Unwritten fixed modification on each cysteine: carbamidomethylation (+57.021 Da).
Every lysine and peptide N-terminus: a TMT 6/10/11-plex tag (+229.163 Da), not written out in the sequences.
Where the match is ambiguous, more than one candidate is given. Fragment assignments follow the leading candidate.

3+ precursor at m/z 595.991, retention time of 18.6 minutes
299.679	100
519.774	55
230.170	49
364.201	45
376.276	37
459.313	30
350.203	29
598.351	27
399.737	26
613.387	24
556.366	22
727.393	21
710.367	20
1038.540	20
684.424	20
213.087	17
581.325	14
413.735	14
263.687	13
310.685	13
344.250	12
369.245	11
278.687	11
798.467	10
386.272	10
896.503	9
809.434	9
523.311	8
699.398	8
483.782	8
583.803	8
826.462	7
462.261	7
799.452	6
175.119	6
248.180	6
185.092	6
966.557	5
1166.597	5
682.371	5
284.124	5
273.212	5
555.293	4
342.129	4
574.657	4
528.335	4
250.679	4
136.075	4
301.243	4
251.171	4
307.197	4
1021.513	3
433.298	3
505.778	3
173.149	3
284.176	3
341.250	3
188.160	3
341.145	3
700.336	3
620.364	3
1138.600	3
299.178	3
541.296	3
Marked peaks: {"376.276": "y1 +K", "523.311": "y2 +M(ox)", "620.364": "y3 +P", "310.685": "y3++", "386.272": "b1 +R", "598.351": "b3 +PD", "299.679": "b3++", "727.393": "b4 +E", "364.201": "b4++", "826.462": "b5 +V", "413.735": "b5++", "462.261": "b6++ +P", "1038.540": "b7 +D", "519.774": "b7++", "555.293": "b8++ +A", "1166.597": "b9 +G", "583.803": "b9++", "459.313": "y2-CH4SO", "556.366": "y3-CH4SO", "278.687": "y3-CH4SO++", "613.387": "y4-CH4SO", "684.424": "y5-CH4SO", "799.452": "y6-CH4SO", "896.503": "y7-CH4SO", "581.325": "b3-NH3", "710.367": "b4-NH3", "809.434": "b5-NH3", "1021.513": "b7-NH3", "699.398": "a4", "798.467": "a5", "1138.600": "a9", "574.657": "precursor-CH4SO+++", "185.092": "int. PD-CO", "213.087": "int. PD", "284.124": "int. PDA", "341.145": "int. PDAG", "342.129": "int. PDE", "230.170": "tag ion"}
Top candidate: RPDEVPDAGPM(ox)K (prob. 0.99)
Modified residues: oxidation on M11; Elemental formula: C71[13C]8H130N18[15N]2O24S; Share of listed intensity explained: 79%; Cleavages seen: 10 of 11; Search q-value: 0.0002; From protein: Neuroplastin (Nptn, P97546); Species: Rattus norvegicus; Precursor neutral mass: 1784.951 Da

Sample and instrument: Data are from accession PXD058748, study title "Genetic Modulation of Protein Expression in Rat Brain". The origin of the sample is Rattus norvegicus. Experimental condition: material: whole brain. Proteolytic enzyme: trypsin. Fragmentation by HCD; spectra measured on Orbitrap Fusion.